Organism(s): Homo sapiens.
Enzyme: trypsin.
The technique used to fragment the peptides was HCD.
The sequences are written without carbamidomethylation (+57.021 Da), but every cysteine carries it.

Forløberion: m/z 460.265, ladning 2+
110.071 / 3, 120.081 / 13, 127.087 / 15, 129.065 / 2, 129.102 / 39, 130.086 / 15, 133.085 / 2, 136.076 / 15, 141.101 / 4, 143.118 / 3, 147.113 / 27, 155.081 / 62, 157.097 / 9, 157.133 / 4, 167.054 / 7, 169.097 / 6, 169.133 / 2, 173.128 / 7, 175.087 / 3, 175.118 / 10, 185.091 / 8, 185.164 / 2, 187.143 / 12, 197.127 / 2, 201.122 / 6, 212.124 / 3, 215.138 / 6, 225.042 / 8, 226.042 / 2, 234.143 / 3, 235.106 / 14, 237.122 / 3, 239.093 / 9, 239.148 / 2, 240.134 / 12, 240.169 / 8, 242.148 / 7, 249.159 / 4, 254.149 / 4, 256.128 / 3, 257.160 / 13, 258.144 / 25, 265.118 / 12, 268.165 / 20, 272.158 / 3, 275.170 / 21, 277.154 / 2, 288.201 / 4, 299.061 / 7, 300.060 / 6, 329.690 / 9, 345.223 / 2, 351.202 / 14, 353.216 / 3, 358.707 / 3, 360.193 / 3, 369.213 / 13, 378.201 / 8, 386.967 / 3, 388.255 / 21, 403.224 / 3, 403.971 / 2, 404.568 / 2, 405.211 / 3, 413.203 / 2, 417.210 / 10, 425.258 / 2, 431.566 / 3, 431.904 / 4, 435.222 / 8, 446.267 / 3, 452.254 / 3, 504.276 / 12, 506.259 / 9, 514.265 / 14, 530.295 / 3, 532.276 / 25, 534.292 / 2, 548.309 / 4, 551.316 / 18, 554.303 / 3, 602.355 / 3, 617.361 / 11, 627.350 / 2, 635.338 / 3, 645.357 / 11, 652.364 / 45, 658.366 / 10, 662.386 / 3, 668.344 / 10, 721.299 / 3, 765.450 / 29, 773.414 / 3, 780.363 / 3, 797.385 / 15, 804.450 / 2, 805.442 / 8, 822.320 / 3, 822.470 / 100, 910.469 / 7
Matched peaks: 127.087 = a2, 129.102 = y1-H2O, 130.086 = y1-NH3, 136.076 = immonium Y, 147.113 = y1, 155.081 = b2, 187.143 = int LT-CO, 197.127 = int LT-H2O, 215.138 = int LT, 237.122 = int TY-CO, 240.169 = a3, 242.148 = int LQ, 249.159 = int YL-CO, 254.149 = int GLT-H2O, 257.160 = y2-H2O, 258.144 = y2-NH3, 265.118 = int TY, 268.165 = b3, 272.158 = int GLT, 275.170 = y2, 277.154 = int YL, 351.202 = b4-H2O, 360.193 = int LTY-H2O, 369.213 = b4, 378.201 = int LTY, 388.255 = y3, 403.224 = y7-NH3(2+), 405.211 = int YLQ, 435.222 = int GLTY, 506.259 = int TYLQ, 514.265 = b5-H2O, 532.276 = b5, 534.292 = y4-NH3, 551.316 = y4, 617.361 = a6, 627.350 = b6-H2O, 635.338 = y5-NH3, 645.357 = b6, 652.364 = y5, 765.450 = y6, 773.414 = b7, 805.442 = y7-NH3, 822.470 = y7
Likeliest peptide: PGLTYLQK
Confidence: 99%
Formula: C43H70N10O12; Calculated mass: 918.5175 Da; Matched intensity: 69%; Protein: DNA-directed RNA polymerase III subunit RPC1 (POLR3A, O14802); Protein positions: 132-139; Stretches of unproven order: none